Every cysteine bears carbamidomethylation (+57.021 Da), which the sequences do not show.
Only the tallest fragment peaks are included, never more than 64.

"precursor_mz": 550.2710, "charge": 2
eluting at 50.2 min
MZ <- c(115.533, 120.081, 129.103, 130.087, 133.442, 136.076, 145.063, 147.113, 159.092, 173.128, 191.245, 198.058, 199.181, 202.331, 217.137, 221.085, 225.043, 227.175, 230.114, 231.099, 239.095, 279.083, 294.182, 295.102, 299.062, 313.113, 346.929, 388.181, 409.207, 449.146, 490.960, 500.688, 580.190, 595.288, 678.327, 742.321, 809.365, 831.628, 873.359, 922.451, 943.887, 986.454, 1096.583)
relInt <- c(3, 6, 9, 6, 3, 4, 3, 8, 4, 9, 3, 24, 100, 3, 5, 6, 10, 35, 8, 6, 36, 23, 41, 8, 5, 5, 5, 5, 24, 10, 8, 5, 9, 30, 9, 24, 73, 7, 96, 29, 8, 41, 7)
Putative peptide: ILMM[+15.9949]WDFK 99%
Modifications: oxidation on M4
Theoretical neutral mass: 1098.5242 Da
Intensity explained: 76%
Cleavages seen: 7 of 7
Protein: Protein associated with UVRAG as autophagy enhancer (RUBCNL, Q9H714)
Protein positions: 475-482
Neutral mass: 1098.527 Da
Order not shown by the fragments: none
Ions assigned: {"120.081": "imm. F", "129.103": "y1-H2O", "130.087": "y1-NH3", "147.113": "y1", "159.092": "imm. W", "199.181": "a2", "227.175": "b2", "279.083": "int(MM[+15.9949])", "294.182": "y2", "409.207": "y3", "449.146": "int(M[+15.9949]WD)", "580.190": "int(MM[+15.9949]WD)", "595.288": "y4", "678.327": "y5-CH4SO", "742.321": "y5", "809.365": "y6-CH4SO", "873.359": "y6", "922.451": "y7-CH4SO", "986.454": "y7"}

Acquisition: Organism of origin: Homo sapiens. Enzyme used for proteolysis: trypsin. The data were collected using HCD fragmentation.